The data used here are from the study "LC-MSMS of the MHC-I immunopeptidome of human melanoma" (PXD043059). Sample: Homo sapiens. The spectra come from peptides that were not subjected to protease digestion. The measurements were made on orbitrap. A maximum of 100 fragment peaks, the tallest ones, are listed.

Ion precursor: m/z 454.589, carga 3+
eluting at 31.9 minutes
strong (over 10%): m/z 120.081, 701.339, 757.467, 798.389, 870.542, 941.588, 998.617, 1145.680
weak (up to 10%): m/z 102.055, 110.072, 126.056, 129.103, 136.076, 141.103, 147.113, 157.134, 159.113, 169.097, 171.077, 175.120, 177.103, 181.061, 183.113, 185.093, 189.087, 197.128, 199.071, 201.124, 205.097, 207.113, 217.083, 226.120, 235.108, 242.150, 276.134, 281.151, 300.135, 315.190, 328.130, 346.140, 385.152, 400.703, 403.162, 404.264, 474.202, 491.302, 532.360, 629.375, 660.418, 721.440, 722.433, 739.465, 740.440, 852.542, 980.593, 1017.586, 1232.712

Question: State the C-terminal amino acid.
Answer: K, that is, lysine.

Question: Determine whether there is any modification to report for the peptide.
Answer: No reportable modification.

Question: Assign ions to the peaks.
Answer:
147.11 → y1 +K
404.26 → y3 +RT
532.36 → y4 +K
660.42 → y5 +Q
757.47 → y6 +P
870.54 → y7 +L
941.59 → y8 +A
998.62 → y9 +G
1145.68 → y10 +F
1232.71 → y11 +S
217.08 → b2 +ES
129.10 → y1-H2O
739.47 → y6-H2O
740.44 → y6-NH3
852.54 → y7-H2O
980.59 → y9-H2O
491.30 → y9-NH3++
199.07 → b2-H2O
346.14 → b3-H2O
403.16 → b4-H2O
474.20 → b5-H2O
102.06 → a1
189.09 → a2
177.10 → internal FG-CO
205.10 → internal FG
207.11 → internal SF-CO
226.12 → internal PQ
235.11 → internal SF
242.15 → internal GAL
276.13 → internal FGA
120.08 → F immonium

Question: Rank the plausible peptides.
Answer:
1. ESFGALPQKRTK (99%)

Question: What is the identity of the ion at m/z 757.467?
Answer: Peak m/z 757.467 -> y6: the last 6 residues (PQKRTK), charge 1+.